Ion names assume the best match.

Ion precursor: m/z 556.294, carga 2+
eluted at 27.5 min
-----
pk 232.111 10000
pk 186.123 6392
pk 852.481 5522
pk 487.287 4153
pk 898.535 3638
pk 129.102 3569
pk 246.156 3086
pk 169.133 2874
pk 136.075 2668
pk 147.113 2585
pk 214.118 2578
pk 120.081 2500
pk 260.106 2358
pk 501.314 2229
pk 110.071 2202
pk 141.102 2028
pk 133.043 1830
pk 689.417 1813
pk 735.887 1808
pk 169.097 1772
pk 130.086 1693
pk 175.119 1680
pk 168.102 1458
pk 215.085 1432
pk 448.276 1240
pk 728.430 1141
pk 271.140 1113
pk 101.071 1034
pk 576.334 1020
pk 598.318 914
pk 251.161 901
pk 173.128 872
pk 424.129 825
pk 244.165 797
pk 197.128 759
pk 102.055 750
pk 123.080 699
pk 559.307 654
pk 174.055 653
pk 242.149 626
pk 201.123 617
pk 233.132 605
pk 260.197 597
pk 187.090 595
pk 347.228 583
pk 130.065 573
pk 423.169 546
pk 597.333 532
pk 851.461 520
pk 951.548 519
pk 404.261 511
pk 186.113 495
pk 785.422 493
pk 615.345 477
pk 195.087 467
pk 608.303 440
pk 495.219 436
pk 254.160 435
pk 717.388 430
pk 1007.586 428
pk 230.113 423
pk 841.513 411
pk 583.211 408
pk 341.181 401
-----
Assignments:
y1: 147.113
y2: 260.197
y3: 347.228
y4: 448.276
y5: 576.334
y6: 689.417
y7: 852.481
y8: 951.548
b2: 260.106
b3: 423.169
y1-18: 129.102
y1-17: 130.086
y5-17: 559.307
a1: 133.043
a2: 232.111
Imm-Q: 101.071
Imm-Y: 136.075
Putative peptide: C(cam)VYLQTSLK, 0.99
PTMs: carbamidomethylation on C1; Calculated monoisotopic mass: 1110.5743 Da; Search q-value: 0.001; Measured neutral mass: 1110.573 Da; Peptide ends: one end was not made by the enzyme; Order taken from the database: none

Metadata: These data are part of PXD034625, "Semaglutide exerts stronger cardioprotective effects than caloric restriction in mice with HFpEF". Material from Mus musculus was analysed. Aged female mice were fed a high-fat diet with angiotensin II infusion to model HFpEF, then treated with semaglutide, vehicle or pair feeding, and compared with chow controls. Left ventricle and plasma proteomes were measured. Recorded for this sample: material: blood plasma. Protease: trypsin. MS/MS fragmentation: HCD.